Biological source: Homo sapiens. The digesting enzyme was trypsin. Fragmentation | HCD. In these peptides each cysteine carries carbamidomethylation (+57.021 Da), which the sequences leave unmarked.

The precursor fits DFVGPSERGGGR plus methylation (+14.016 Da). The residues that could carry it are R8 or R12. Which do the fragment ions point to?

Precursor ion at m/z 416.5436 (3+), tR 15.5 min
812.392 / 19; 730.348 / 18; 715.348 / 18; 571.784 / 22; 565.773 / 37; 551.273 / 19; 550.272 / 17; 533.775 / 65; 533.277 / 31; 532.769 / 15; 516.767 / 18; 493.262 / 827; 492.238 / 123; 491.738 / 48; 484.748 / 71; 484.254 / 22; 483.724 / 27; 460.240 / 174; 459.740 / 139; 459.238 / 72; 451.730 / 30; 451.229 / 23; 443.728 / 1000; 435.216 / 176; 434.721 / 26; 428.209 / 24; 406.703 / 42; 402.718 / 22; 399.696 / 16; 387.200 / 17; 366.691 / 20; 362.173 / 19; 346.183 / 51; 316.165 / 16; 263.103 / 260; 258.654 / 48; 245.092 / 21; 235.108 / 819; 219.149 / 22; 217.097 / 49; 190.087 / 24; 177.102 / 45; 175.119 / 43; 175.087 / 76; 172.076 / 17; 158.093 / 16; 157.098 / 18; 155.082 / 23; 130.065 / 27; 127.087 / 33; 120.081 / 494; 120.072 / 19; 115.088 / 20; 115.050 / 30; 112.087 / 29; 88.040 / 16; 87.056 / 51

The peptide is DFVGPSER(+14.02)GGGR, with the modification on R8. Take y1+ at 175.119 and y4+ at 346.183: this evidence fits R8 and not R12.

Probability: 95%
Peaks accounted for: 443.73 y9++, 493.26 y10++, 235.11 a2+, 120.08 imm(F), 263.10 b2+, 435.22 y9-NH3++, 484.75 y10-NH3++, 87.06 int GG-CO, 346.18 y4+, 258.65 y5++, 175.12 y1+, 406.70 y8-NH3++, 127.09 int GP-CO, 115.05 int GG, 112.09 imm(R-NH3), 434.72 y9-H2O++, 155.08 int GP, 484.25 y10-H2O++, 245.09 b2-H2O+, 366.69 y7++, 362.17 b3+, 157.10 int VG, 715.35 y7-NH3+, 387.20 int SER(+14.02), 88.04 a1+, 158.09 y1-NH3+